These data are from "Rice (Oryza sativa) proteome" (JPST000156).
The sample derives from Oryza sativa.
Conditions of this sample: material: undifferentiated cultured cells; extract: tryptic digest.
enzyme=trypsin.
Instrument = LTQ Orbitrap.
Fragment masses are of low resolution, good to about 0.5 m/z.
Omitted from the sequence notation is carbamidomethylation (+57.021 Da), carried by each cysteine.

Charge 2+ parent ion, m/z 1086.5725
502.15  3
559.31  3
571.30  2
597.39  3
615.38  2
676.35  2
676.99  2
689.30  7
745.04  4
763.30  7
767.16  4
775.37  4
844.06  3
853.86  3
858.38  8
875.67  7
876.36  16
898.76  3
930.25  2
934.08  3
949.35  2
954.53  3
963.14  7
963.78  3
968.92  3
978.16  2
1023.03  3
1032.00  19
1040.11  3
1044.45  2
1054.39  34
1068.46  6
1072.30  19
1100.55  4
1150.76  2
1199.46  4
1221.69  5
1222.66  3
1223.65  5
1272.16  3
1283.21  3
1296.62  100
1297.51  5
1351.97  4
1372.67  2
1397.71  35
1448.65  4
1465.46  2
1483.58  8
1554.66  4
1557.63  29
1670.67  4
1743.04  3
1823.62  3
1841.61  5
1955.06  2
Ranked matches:
  LLDCLCTPVPQSVATSVLAK (0.99)
Calculated mass: 2171.1330 Da
Error: -1.2 ppm
Explained intensity: 68%
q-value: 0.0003
Precursor neutral mass: 2171.130 Da
Fragment ions: 502.15 = b4 | 597.39 = b5-H2O | 615.38 = b5 | 689.30 = y7 | 775.37 = b6 | 858.38 = b7-H2O or y9-NH3 | 876.36 = b7 | 1044.45 = a9 | 1054.39 = b9-H2O | 1072.30 = b9 | 1100.55 = y11 | 1199.46 = y12 | 1296.62 = y13 | 1397.71 = y14 | 1465.46 = b13-H2O | 1483.58 = b13 | 1554.66 = b14 | 1557.63 = y15 | 1670.67 = y16 | 1841.61 = b17 | 1955.06 = b18